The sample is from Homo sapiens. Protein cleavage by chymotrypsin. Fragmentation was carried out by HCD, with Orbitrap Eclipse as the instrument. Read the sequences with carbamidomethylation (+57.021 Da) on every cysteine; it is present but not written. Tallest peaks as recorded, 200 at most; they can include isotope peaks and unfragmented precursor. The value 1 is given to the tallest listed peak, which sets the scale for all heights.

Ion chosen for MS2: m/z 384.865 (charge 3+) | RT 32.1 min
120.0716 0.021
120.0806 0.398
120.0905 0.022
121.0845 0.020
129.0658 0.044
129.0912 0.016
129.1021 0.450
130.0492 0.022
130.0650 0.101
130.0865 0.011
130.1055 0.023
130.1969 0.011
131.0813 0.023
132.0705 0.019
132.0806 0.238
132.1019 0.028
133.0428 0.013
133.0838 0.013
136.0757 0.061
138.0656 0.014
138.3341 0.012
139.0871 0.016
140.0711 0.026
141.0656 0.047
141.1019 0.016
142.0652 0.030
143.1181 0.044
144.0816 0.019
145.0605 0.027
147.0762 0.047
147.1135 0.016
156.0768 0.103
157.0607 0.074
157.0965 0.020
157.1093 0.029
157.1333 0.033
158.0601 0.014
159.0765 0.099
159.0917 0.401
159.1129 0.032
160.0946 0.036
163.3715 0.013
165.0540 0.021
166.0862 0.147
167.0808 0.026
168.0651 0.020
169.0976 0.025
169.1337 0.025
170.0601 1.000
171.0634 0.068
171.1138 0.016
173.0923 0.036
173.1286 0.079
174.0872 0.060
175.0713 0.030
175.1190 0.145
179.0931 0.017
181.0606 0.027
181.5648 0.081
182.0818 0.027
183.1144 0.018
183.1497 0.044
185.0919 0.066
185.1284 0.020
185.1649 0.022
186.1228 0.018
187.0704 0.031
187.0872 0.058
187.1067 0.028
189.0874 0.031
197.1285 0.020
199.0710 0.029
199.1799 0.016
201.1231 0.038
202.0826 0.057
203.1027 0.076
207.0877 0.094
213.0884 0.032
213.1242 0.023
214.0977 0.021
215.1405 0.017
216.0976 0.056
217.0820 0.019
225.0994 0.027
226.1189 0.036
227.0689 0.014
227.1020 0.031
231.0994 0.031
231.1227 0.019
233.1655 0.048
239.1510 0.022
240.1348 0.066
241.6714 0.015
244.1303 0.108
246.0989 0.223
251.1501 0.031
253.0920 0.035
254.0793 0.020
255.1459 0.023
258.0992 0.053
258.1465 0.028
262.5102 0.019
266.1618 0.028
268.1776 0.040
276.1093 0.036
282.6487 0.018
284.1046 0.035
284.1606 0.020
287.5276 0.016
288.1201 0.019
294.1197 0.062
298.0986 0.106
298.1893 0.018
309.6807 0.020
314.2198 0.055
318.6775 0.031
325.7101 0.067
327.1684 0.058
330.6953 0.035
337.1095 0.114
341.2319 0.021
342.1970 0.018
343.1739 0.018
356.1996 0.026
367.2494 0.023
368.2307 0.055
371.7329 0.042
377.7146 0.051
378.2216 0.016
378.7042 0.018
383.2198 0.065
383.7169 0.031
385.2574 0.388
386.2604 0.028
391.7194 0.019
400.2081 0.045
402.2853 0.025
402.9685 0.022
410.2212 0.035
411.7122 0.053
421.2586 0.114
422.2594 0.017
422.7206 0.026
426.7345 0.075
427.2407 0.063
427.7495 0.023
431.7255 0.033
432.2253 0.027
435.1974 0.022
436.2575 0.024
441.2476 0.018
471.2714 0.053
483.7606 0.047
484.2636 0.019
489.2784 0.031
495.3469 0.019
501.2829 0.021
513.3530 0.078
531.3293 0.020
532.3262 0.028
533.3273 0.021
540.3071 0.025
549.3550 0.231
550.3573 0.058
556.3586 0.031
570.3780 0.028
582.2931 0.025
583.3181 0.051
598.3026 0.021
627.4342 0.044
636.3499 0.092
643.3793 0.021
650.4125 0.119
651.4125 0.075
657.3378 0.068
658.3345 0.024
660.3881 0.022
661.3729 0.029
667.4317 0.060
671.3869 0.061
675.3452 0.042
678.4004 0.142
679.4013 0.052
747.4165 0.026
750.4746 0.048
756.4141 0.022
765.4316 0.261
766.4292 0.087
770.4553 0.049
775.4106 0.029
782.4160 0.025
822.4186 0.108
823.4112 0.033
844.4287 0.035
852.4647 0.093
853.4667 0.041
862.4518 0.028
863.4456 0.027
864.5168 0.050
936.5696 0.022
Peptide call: WNSSEKRVF (prob. 99%)
Modified residues: none | Molecular formula: C52H77N15O15 | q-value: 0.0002 | Protein: E3 ubiquitin-protein ligase listerin (LTN1, O94822) | Residues whose order the peaks leave open: R7-V8
Assignments:
120.0806	imm(F)
121.0845	imm(F) isotope
159.0917	imm(W)
160.0946	imm(W) isotope
166.0862	y1
284.1046	b2-NH3
330.6953	y5-H2O 2+
383.2198	y6 2+
421.2586	y3
422.2594	y3 isotope
426.7345	y7 2+
483.7606	y8 2+
484.2636	y8 2+ isotope
501.2829	internal-SEKR
532.3262	y4-NH3
549.3550	y4
550.3573	y4 isotope
660.3881	y5-H2O
661.3729	y5-NH3
678.4004	y5
679.4013	y5 isotope
747.4165	y6-H2O
765.4316	y6
766.4292	y6 isotope
852.4647	y7
853.4667	y7 isotope